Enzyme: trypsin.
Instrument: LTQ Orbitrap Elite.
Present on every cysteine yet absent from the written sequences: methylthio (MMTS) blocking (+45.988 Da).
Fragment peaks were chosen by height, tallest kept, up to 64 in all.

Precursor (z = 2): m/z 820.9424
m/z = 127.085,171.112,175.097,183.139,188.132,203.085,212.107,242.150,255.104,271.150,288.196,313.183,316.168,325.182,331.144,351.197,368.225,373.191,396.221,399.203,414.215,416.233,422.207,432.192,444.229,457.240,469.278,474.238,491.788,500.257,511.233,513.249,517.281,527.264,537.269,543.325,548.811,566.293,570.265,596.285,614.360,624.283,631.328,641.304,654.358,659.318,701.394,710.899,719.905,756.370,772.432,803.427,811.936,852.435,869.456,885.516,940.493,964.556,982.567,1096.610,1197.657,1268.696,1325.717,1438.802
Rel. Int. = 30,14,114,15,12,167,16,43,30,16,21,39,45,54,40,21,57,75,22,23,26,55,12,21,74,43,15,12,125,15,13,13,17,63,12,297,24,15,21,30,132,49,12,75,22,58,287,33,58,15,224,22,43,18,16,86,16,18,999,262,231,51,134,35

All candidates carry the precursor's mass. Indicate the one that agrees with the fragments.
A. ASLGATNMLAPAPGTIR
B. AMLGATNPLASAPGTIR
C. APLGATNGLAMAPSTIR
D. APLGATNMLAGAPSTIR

Answer: B
The b and y ion matches total 2 for A, 22 for B, 0 for C and 6 for D.

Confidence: 99%
Matched peaks:
543.325  y5
614.360  y6
701.394  y7
772.432  y8
885.516  y9
982.567  y10
491.788  y10^2
1096.610  y11
548.811  y11^2
1197.657  y12
1268.696  y13
1325.717  y14
1438.802  y15
719.905  y15^2
203.085  b2
316.168  b3
373.191  b4
444.229  b5
659.318  b7
756.370  b8
869.456  b9
940.493  b10
964.556  y10-18
654.358  y14-18^2
710.899  y15-18^2
527.264  b6-18
641.304  b7-18
852.435  b9-17
416.233  a5
631.328  a7
811.936  prec-18^2
171.112  internal-LG
242.150  internal-LGA
396.221  internal-NPLA